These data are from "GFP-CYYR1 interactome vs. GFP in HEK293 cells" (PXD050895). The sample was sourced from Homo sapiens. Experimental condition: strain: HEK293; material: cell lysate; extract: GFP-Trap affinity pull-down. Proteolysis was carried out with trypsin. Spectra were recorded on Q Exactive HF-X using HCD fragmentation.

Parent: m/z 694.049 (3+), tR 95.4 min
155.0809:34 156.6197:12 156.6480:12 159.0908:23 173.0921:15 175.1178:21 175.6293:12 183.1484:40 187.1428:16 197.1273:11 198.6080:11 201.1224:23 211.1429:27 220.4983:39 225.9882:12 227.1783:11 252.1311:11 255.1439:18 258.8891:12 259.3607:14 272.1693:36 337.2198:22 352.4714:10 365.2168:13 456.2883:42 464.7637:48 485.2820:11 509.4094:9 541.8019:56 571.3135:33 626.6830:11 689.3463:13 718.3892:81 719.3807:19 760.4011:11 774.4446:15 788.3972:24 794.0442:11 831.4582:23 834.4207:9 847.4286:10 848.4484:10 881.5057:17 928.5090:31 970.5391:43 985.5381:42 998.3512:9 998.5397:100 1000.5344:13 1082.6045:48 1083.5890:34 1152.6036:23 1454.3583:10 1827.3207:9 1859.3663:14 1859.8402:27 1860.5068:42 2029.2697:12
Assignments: y1 (175.1178), y2 (272.1693), y4 (456.2883), y5 (571.3135), y6 (718.3892), y7 (831.4582), y8 (928.5090), y8²⁺ (464.7637), y9 (985.5381), y10 (1082.6045), y10²⁺ (541.8019), y14²⁺ (774.4446), b6 (689.3463), b7 (788.3972), b9 (998.5397), b11 (1152.6036), b16²⁺ (848.4484), y2-NH3 (255.1439), a7 (760.4011), a9 (970.5391), int(PG) (155.0809), int(PL-CO) (183.1484), int(VP) (197.1273), int(PL) (211.1429), int(PGP) (252.1311), int(PLPG) (365.2168)
Potential peptides:
#1 DGFNVRVPLPGPLFDALPR, 99%
Formula: C97H150N26O25
Monoisotopic mass: 2079.1265 Da
Backbone bonds with an ion: 13 of 18
From protein: Inositol polyphosphate-4-phosphatase type I A (INPP4A, Q96PE3)
Location: 766-784
Taxon: Homo sapiens
Precursor neutral mass: 2079.125 Da